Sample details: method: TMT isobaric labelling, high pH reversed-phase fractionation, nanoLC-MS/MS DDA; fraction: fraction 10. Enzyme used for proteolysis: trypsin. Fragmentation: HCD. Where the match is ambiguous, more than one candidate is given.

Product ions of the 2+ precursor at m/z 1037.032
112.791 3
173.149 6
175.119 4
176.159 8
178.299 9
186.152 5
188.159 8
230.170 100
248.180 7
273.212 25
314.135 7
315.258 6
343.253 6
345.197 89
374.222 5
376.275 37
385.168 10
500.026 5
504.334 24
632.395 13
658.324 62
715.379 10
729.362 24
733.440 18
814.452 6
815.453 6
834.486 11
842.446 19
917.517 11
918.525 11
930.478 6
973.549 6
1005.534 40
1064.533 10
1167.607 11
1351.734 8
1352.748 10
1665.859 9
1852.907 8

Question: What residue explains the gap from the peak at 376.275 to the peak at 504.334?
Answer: The difference is 128.059, which corresponds to glutamine (Q), residue mass 128.059.

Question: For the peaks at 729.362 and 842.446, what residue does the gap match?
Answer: The observed gap, 113.084, agrees with the residue mass of leucine or isoleucine (L/I), 113.084.

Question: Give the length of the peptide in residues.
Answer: 14 residues long.

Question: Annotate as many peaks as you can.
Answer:
m/z 376.275: y1 +K[TMT6plex]
m/z 504.334: y2 +Q
m/z 632.395: y3 +Q
m/z 733.440: y4 +T
m/z 834.486: y5 +T
m/z 345.197: b1 +[TMT6plex]-D
m/z 658.324: b4 +PTD
m/z 729.362: b5 +A
m/z 842.446: b6 +L
m/z 1351.734: y10-CH4SO
m/z 814.452: a6
m/z 314.135: PTD internal
m/z 385.168: PTDA internal
m/z 230.170: tag ion
m/z 815.453: a6 iso1
m/z 1352.748: y10-CH4SO iso1

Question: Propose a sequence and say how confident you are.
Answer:
#1 [TMT6plex]-DPTDALSYM[Oxidation]TTQQK[TMT6plex]	very high